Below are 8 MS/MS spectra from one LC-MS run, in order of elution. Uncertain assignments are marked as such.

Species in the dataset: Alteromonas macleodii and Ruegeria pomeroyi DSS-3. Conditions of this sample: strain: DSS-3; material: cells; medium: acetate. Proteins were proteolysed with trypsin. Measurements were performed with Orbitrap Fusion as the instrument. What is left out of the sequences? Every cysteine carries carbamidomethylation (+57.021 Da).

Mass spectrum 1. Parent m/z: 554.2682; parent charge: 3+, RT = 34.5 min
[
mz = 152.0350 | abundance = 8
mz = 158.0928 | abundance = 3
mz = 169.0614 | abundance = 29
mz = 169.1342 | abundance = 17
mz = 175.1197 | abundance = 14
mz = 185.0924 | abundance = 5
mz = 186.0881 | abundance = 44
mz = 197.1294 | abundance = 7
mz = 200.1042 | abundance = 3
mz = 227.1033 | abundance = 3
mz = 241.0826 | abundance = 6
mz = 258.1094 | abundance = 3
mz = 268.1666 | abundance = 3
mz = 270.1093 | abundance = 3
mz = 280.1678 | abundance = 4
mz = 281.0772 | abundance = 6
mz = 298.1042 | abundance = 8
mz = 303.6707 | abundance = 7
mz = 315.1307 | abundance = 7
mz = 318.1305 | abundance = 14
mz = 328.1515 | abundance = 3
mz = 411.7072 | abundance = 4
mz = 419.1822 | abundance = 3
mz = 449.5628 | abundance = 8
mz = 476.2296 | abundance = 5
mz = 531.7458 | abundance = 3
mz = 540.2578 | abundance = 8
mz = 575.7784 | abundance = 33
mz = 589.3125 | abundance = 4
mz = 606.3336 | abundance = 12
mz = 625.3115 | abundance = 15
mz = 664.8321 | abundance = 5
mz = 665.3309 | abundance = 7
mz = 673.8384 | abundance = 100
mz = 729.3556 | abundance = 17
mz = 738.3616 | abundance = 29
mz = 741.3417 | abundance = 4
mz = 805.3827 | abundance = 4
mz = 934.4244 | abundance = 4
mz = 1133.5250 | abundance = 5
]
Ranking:
* GQEPVAQETDSTSRR 99%
Formula: C65H109N23O28
Observed mass: 1659.783 Da
What each peak is: 673.8384: y12²⁺, 186.0881: b2, 575.7784: y10²⁺, 738.3616: y13²⁺, 169.0614: b2-NH3, 729.3556: y13-H2O²⁺, 169.1342: int(PV-CO), 625.3115: y11²⁺, 175.1197: y1, 606.3336: y5, 298.1042: b3-NH3, 449.5628: y12³⁺, 540.2578: y9²⁺, 197.1294: int(PV), 665.3309: y12-NH3²⁺, 303.6707: y5²⁺, 315.1307: b3, 476.2296: y8²⁺, 1133.5250: y10-NH3, 664.8321: y12-H2O²⁺, 411.7072: y7²⁺, 589.3125: y5-NH3, 805.3827: y7-NH3, 934.4244: y8-NH3, 200.1042: int(AQ), 227.1033: int(EP), 158.0928: a2, 268.1666: int(PVA), 258.1094: int(QE), 531.7458: y9-NH3²⁺

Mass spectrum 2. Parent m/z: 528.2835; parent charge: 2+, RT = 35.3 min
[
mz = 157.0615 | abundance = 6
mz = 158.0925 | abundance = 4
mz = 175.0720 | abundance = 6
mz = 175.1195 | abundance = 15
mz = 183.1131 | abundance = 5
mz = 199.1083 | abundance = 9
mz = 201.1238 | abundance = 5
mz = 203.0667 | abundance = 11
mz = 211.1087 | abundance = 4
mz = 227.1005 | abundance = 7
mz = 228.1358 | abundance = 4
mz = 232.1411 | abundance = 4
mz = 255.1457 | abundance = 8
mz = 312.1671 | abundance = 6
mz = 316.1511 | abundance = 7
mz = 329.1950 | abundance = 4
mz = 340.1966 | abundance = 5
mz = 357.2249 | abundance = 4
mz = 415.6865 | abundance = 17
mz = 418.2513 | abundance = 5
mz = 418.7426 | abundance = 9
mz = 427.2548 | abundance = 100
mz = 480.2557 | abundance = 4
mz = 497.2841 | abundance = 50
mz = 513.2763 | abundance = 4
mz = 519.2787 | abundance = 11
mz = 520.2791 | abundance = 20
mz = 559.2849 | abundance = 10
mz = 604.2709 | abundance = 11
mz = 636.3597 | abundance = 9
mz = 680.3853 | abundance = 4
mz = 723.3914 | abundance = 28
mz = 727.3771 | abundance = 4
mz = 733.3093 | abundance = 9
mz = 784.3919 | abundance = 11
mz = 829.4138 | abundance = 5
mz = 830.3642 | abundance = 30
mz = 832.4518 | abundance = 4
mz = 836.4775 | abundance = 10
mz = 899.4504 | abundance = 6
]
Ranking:
* SDLSRPAGPR 99%
Formula: C43H74N16O15
Observed mass: 1054.552 Da
What each peak is: 427.2548: y8²⁺, 497.2841: y5, 723.3914: y7-NH3, 175.1195: y1, 203.0667: b2, 784.3919: b8, 519.2787: p-H2O²⁺, 836.4775: y8-NH3, 559.2849: b5, 636.3597: y6-NH3, 418.7426: y8-NH3²⁺, 255.1457: y2-NH3, 316.1511: b3, 175.0720: a2, 312.1671: y3-NH3, 201.1238: int(LS), 183.1131: int(LS-H2O), 418.2513: y8-H2O²⁺, 357.2249: int(LSR), 329.1950: y3, 480.2557: y5-NH3, 727.3771: b7, 158.0925: y1-NH3

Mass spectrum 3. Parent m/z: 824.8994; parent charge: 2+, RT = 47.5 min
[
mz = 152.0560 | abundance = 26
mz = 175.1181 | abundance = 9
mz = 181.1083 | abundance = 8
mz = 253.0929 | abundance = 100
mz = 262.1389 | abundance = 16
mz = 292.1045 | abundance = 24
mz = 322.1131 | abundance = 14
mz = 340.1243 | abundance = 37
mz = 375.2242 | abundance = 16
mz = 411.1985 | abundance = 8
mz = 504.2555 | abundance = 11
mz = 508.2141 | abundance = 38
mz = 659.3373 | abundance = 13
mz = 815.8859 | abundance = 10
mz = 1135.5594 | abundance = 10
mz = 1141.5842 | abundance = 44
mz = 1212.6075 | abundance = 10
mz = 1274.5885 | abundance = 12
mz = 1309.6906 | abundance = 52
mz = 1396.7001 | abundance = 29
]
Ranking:
* HDSPAPAGNAQVEIDK 90%
Formula: C69H109N21O26
Observed mass: 1647.784 Da
What each peak is: 253.0929: b2, 1309.6906: y13, 1141.5842: y11, 508.2141: b5, 340.1243: b3, 1396.7001: y14, 262.1389: y2, 375.2242: y3, 322.1131: b3-H2O, 1274.5885: b13, 815.8859: p-H2O²⁺, 1212.6075: y12, 411.1985: int(PAGNA)

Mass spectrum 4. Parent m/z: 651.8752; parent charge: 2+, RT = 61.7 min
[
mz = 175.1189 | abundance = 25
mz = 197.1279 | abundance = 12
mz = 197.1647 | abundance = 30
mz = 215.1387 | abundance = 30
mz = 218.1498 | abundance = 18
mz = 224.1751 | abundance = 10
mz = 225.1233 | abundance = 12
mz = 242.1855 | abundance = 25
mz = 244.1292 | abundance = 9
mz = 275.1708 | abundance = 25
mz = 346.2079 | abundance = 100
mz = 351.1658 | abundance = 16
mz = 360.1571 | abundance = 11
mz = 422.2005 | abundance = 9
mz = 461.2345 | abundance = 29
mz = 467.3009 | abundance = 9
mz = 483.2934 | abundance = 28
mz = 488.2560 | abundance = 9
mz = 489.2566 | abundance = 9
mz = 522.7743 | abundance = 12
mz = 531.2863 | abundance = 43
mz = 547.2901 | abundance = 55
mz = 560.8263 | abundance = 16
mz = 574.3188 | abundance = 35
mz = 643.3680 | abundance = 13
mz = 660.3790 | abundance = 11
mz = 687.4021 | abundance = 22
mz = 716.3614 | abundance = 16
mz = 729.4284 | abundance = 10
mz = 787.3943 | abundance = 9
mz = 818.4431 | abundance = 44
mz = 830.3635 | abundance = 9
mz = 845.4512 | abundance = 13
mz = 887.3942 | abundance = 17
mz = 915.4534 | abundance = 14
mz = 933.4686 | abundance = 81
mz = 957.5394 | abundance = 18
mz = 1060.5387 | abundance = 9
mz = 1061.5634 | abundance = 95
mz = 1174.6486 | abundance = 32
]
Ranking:
* KIKDMILDAGAK 99%
Formula: C57H103N15O17S
Observed mass: 1301.736 Da
What each peak is: 346.2079: y4, 1061.5634: y10, 933.4686: y9, 818.4431: y8, 531.2863: y10²⁺, 574.3188: y6, 1174.6486: y11, 461.2345: y5, 242.1855: b2, 275.1708: y3, 687.4021: y7, 218.1498: y2, 957.5394: b8, 915.4534: y9-H2O, 643.3680: p-NH3²⁺, 522.7743: y10-NH3²⁺, 360.1571: int(DMI), 224.1751: b2-H2O, 729.4284: b6, 244.1292: int(KD), 488.2560: int(IKDM), 467.3009: b4-H2O

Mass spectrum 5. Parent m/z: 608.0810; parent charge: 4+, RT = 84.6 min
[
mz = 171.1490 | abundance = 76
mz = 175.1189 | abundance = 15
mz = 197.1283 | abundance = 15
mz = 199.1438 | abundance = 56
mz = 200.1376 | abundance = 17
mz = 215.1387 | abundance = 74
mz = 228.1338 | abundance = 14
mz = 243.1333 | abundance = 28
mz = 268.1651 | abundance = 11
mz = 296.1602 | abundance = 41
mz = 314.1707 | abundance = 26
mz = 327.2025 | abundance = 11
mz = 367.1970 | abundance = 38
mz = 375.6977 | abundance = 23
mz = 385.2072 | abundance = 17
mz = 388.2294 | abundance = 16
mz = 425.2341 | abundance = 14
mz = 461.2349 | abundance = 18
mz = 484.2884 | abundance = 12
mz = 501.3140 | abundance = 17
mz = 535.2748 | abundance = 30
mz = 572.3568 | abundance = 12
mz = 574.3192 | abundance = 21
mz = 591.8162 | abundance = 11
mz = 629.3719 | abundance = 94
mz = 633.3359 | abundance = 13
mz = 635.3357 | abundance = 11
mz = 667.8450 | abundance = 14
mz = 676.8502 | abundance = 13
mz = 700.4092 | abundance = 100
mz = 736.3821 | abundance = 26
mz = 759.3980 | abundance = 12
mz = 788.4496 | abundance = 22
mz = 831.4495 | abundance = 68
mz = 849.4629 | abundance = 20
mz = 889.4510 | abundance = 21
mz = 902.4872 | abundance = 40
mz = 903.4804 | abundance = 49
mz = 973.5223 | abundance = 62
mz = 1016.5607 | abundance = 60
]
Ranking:
* RVIDHEVYGLTSPLLTTSDGKK 90%
Formula: C107H177N29O35
Observed mass: 2428.295 Da
What each peak is: 831.4495: b7-H2O, 973.5223: y18²⁺, 535.2748: b9²⁺, 736.3821: y7, 375.6977: b6²⁺, 849.4629: b7, 425.2341: b7²⁺, 633.3359: b11-H2O²⁺, 676.8502: b12-H2O²⁺, 484.2884: b4, 591.8162: b10²⁺, 635.3357: y6

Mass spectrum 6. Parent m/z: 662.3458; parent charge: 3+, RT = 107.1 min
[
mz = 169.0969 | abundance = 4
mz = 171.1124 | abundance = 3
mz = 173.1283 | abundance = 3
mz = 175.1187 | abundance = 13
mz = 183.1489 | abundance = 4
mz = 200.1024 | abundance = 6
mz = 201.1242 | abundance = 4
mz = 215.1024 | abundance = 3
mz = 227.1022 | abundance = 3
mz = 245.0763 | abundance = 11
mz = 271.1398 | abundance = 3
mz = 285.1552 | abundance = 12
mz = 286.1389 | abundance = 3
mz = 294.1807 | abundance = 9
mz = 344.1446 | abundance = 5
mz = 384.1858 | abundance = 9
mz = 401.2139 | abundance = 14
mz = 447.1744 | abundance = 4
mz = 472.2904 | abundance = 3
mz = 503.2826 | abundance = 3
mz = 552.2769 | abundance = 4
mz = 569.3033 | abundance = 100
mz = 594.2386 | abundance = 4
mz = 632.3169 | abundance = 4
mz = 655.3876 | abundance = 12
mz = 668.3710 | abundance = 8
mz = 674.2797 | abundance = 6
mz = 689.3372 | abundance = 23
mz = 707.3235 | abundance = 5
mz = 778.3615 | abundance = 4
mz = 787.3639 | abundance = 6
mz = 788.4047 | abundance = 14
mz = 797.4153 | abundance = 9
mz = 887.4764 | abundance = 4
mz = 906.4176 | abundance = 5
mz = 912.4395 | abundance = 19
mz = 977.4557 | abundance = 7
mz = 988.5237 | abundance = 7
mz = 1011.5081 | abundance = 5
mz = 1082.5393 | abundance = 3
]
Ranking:
* MAQDLDIPITVVGCPTVR 99%
Formula: C85H145N23O27S2
Observed mass: 1984.016 Da
What each peak is: 689.3372: y6, 788.4047: y7, 175.1187: y1, 988.5237: y9, 787.3639: b7, 674.2797: b6, 344.1446: int(DLD), 887.4764: y8, 632.3169: y5, 472.2904: y4
Probable co-eluting peptide: FSTEEIAQAVDEVPAPER (3+, m/z 663.32): 401.2139: y3, 569.3033: y5, 594.2386: b5, 668.3710: y6, 707.3235: b6, 778.3615: b7, 797.4153: y7, 906.4176: b8, 912.4395: y8, 977.4557: b9, 1011.5081: y9, 1082.5393: y10

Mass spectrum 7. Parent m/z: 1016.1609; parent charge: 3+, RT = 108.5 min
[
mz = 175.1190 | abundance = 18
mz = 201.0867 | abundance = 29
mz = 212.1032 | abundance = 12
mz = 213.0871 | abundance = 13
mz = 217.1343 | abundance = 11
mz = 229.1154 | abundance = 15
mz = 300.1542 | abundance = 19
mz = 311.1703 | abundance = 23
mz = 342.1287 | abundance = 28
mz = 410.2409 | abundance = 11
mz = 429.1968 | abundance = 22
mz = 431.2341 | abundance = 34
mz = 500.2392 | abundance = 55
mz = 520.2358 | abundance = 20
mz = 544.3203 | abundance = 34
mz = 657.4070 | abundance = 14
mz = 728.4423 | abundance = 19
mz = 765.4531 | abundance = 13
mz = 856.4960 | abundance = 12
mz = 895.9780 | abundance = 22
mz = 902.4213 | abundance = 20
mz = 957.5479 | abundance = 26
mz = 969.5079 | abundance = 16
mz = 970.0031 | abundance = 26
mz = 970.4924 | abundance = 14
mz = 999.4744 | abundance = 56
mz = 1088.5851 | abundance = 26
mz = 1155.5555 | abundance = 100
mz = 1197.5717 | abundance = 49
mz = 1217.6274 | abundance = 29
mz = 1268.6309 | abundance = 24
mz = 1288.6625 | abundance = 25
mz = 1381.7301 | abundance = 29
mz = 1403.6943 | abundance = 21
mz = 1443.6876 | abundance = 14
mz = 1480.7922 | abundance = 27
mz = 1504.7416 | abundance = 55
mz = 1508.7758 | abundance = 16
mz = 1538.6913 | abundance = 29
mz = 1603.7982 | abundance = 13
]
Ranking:
* FPTLGGLAAHLSQGSAPDEPTPPAVDSEER 60%
Observed mass: 3045.461 Da
What each peak is: 999.4744: y9, 500.2392: y9²⁺, 1197.5717: y11, 1538.6913: y14, 342.1287: int(PDE), 1480.7922: a16, 520.2358: y4, 902.4213: y8, 175.1190: y1, 1508.7758: b16, 217.1343: a2
Probable co-eluting peptide: AEVEVTDAEMTQAILGQAR (2+, m/z 1016.50): 201.0867: b2, 300.1542: b3, 429.1968: b4, 431.2341: y4, 544.3203: y5, 657.4070: y6, 728.4423: y7, 856.4960: y8, 957.5479: y9, 1088.5851: y10, 1217.6274: y11, 1288.6625: y12, 1403.6943: y13, 1504.7416: y14, 1603.7982: y15

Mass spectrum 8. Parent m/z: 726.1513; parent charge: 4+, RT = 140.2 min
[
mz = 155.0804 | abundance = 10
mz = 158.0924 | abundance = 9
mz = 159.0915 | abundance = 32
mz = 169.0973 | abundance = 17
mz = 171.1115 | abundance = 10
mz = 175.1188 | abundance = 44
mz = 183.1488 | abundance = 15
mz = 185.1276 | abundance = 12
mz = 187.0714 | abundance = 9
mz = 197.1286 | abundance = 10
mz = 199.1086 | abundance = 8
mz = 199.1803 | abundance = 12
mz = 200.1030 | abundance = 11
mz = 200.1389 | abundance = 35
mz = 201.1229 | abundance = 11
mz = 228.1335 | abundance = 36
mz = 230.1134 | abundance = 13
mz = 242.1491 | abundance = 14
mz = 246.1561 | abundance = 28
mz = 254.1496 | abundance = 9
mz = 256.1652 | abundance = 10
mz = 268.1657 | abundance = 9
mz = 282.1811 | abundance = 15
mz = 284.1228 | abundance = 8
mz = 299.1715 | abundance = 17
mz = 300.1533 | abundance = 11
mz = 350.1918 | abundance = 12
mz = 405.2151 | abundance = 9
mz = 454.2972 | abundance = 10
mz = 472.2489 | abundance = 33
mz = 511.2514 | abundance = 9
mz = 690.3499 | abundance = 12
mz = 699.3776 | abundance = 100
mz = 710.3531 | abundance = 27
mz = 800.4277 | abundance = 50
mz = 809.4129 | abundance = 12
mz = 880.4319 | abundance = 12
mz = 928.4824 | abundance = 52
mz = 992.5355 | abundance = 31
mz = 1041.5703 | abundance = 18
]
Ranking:
* INAPADQVAAQTQAALAILIQTPGVAEAR 90%
Formula: C126H213N37O41
Observed mass: 2900.576 Da
What each peak is: 699.3776: y7, 928.4824: y9, 800.4277: y8, 175.1188: y1, 228.1335: b2, 200.1389: a2, 246.1561: y2, 710.3531: b7, 1041.5703: y10, 299.1715: b3, 169.0973: int(AP), 242.1491: int(IQ), 230.1134: int(QT), 809.4129: b8, 185.1276: int(AL), 350.1918: y7²⁺, 300.1533: int(VAE), 200.1030: int(AQ), 256.1652: int(AAL), 155.0804: int(PG), 171.1115: int(VA), 511.2514: int(PADQV), 187.0714: int(AD), 254.1496: int(PGV), 158.0924: y1-NH3, 199.1086: int(TP), 284.1228: int(PAD)